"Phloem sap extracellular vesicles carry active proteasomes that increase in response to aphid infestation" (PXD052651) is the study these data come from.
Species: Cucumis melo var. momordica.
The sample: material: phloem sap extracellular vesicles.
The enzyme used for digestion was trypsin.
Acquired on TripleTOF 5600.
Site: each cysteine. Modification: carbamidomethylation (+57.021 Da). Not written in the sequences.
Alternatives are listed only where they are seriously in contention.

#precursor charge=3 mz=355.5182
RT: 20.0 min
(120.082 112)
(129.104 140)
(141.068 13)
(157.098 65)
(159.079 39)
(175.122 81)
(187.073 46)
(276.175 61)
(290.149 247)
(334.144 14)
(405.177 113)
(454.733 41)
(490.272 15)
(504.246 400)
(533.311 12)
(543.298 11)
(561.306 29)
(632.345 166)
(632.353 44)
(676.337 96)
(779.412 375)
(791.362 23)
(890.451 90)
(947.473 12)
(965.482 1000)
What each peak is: 965.482 -> y8 | 504.246 -> y4 | 779.412 -> y6 | 290.149 -> y2 | 632.345 -> y5 | 129.104 -> a2 | 405.177 -> y3 | 120.082 -> imm(F) | 890.451 -> y7-H2O | 175.122 -> y1 | 157.098 -> b2 | 276.175 -> int. FK | 187.073 -> int. GE | 454.733 -> y7^2 | 159.079 -> int. GE-CO | 561.306 -> b5 | 490.272 -> int. FKVD | 334.144 -> int. GEF | 947.473 -> y8-H2O | 533.311 -> a5 | 543.298 -> b5-H2O
Candidate sequences: {"VGEFKVDDR": "high, 99%"}
PTMs: none; Formula: C46H73N13O16; Error: +2.8 ppm; Share of listed intensity explained: 95%; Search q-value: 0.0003; Species: Cucumis melo; Stretches of unproven order: none